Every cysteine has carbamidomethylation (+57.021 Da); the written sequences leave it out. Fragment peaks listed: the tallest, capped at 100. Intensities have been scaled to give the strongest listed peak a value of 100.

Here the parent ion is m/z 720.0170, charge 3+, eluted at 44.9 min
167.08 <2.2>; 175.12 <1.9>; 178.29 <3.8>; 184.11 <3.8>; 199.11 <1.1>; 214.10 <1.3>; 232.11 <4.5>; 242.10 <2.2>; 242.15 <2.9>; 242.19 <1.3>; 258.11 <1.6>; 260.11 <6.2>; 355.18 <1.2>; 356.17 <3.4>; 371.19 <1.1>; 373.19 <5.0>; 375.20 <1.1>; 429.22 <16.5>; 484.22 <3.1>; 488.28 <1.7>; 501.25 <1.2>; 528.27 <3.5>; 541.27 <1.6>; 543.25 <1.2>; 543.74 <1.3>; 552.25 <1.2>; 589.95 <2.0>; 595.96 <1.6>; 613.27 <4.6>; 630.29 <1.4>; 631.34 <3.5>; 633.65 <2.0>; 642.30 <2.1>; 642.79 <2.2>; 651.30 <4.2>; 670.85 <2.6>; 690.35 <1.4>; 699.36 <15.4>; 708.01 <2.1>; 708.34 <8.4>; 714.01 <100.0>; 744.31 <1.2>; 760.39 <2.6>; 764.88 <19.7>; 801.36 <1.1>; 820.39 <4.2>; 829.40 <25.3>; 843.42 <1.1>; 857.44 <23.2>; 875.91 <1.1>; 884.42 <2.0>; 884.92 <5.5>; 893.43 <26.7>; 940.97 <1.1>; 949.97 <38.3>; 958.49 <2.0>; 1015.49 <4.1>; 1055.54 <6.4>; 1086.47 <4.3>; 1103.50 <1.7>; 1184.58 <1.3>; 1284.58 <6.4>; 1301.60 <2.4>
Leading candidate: QMLQEMGREPTPEE(me)LAER (85%); else other (15%)
Modified residues: methylation on E14
Calculated monoisotopic mass: 2157.0194 Da
Intensity explained: 93%
Source protein: RNA polymerase sigma factor RpoD (rpoD, P00579)
Location: 469-486
Matched peaks:
y1 175.12
int. PT 199.11
a2 232.11
b2-18 242.10
int. LQ 242.15
int. QE 258.11
b2 260.11
b3-18 355.18
b3-17 356.17
int. LQE 371.19
b3 373.19
y3 375.20
y7^2 429.22
b4-17 484.22
y4 488.28
b4 501.25
y9^2 528.27
b9-18^2 543.25
b9-17^2 543.74
b9^2 552.25
y15^3 595.96
b5-17 613.27
b5 630.29
y5 631.34
y16^3 633.65
b11-18^2 642.30
b11-17^2 642.79
b11^2 651.30
y11^2 670.85
y12-18^2 690.35
y12^2 699.36
prec-18^3 714.01
b6-17 744.31
y6 760.39
y13^2 764.88
y14-18^2 820.39
y14^2 829.40
y7 857.44
y15-18^2 884.42
y15-17^2 884.92
y15^2 893.43
y16-18^2 940.97
y16^2 949.97
y8 958.49
y17^2 1015.49
y9 1055.54
b9-17 1086.47
b9 1103.50
y10 1184.58
b11-17 1284.58
b11 1301.60

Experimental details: The sample is from Escherichia coli. Experimental condition: fraction: peptide SEC fraction 8. enzyme=trypsin. Setup: Orbitrap Fusion Lumos, HCD.